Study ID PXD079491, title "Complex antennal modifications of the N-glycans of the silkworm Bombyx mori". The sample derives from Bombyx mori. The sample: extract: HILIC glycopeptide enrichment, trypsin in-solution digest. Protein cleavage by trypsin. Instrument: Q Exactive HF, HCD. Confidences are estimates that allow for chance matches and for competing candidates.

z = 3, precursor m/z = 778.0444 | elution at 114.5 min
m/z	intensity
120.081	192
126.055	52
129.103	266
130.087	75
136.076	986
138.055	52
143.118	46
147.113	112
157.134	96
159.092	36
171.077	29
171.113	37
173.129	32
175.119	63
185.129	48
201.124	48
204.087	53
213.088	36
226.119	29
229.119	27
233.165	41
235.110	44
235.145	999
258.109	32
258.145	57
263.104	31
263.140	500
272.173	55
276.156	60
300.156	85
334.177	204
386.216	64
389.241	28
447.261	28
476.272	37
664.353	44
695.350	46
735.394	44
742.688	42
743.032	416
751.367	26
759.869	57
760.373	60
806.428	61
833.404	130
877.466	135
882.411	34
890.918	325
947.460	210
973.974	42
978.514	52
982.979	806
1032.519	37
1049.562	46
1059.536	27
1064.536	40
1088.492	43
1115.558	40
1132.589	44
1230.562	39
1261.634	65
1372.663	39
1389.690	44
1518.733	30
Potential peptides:
* YVALDFEQEMQTAAASTSLEK: secure, 99%
Molecular formula: C101H158N24O37S | Theoretical neutral mass: 2331.0940 Da | Error: +7.4 ppm | Explained intensity: 58% | Protein match: Actin, muscle-type A2 (P07837) | Protein positions: 219-239 | Protein's organism: Bombyx mori | Specificity: one end was not made by the enzyme
Interpreted peaks:
120.081	192	imm F
126.055	52	n/a
129.103	266	y1-H2O
130.087	75	y1-NH3
136.076	986	imm Y
138.055	52	n/a
143.118	46	internal VA-CO
147.113	112	y1
157.134	96	internal AL-CO
159.092	36	n/a
171.077	29	n/a
171.113	37	internal VA
173.129	32	internal SL-CO
175.119	63	n/a
185.129	48	internal AL
201.124	48	internal SL
204.087	53	n/a
213.088	36	n/a
226.119	29	n/a
229.119	27	internal LD
233.165	41	n/a
235.110	44	internal DF-CO
235.145	999	a2
258.109	32	internal EQ
258.145	57	y2-H2O
263.104	31	internal DF
263.140	500	b2
272.173	55	n/a
276.156	60	y2
300.156	85	internal ALD
334.177	204	b3
386.216	64	n/a
389.241	28	y3
447.261	28	b4
476.272	37	y4
664.353	44	y6
695.350	46	n/a
735.394	44	y7
742.688	42	n/a
743.032	416	n/a
751.367	26	n/a
759.869	57	n/a
760.373	60	n/a
806.428	61	y8
833.404	130	n/a
877.466	135	y9
882.411	34	n/a
890.918	325	n/a
947.460	210	n/a
973.974	42	n/a
978.514	52	y10
982.979	806	n/a
1032.519	37	n/a
1049.562	46	n/a
1059.536	27	n/a
1064.536	40	n/a
1088.492	43	n/a
1115.558	40	n/a
1132.589	44	n/a
1230.562	39	n/a
1261.634	65	n/a
1372.663	39	n/a
1389.690	44	n/a
1518.733	30	n/a